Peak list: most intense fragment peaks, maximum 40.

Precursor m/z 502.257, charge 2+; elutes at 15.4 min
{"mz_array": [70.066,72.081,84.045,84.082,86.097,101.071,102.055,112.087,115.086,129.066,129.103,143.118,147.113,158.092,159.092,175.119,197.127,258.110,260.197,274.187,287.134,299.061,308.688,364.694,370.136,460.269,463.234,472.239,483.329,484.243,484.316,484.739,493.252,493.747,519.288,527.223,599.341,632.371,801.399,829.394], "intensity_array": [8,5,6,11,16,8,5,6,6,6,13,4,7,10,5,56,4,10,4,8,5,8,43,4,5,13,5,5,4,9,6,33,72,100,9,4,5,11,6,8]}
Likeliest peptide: QGSDRWVR [high, 99%]
Monoisotopic mass: 1002.4995 Da; Share of listed intensity explained: 65%; Cleavages seen: 4 of 7; Protein's organism: Mus musculus
Assigned peaks: 72.08: imm(V), 84.05: imm(Q-NH3), 101.07: a1, 112.09: imm(R-NH3), 158.09: a2, 159.09: imm(W), 175.12: y1, 274.19: y2, 308.69: y4++, 370.14: b4-H2O, 460.27: y3, 493.25: p-H2O++, 493.75: p-NH3++, 527.22: b5-NH3, 599.34: y4-NH3, 801.40: y6-NH3, 829.39: b7

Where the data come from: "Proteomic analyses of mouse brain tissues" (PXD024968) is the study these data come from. The sample under study is from Mus musculus. Proteins were digested with trypsin. Which instrument and fragmentation? Q Exactive HF and HCD.